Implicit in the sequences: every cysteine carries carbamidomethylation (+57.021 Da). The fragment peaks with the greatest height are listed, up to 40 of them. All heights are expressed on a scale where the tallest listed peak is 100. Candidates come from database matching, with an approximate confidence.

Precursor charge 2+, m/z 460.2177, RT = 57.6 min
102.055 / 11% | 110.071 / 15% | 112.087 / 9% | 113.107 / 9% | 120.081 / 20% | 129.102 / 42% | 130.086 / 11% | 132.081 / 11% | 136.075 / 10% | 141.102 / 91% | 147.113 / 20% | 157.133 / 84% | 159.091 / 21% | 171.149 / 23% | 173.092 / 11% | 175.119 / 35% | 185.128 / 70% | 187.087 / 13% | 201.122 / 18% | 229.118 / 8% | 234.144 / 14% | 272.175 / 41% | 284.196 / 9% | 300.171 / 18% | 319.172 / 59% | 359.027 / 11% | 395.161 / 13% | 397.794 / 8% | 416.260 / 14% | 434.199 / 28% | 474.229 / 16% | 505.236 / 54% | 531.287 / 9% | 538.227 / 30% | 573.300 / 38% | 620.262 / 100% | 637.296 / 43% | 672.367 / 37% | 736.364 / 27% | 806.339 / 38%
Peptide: IWDAN(deam)GSR (prob. 99%)
Theoretical neutral mass: 918.4195 Da
Error: +1.4 ppm
Cleavages seen: 6 of 7
Protein match: Thymidylate synthase (TYMS, P04818)
Residues: 108-115
Taxon: Homo sapiens
Order not fixed by the main ion series: G6-S7
Fragment matches:
mz,ion
112.09,immonium R-NH3
159.09,immonium W
175.12,y1+
272.18,a2+
300.17,b2+
319.17,y3+
395.16,y7-NH3++
434.20,y4+
505.24,y5+
620.26,y6+
806.34,y7+

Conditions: The origin of the sample is Homo sapiens. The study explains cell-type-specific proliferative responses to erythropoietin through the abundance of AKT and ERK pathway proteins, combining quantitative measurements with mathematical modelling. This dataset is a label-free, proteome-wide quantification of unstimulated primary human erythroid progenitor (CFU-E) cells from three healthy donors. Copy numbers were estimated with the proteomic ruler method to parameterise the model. Conditions of this sample: strain: primary erythroid progenitor (CFU-E) cells; material: whole cell lysate; clinical group: healthy donor; treatment: unstimulated, growth factor deprived; method: label-free LC-MS/MS, Q Exactive. Protease for the digest: trypsin. MS2 fragmentation method: HCD.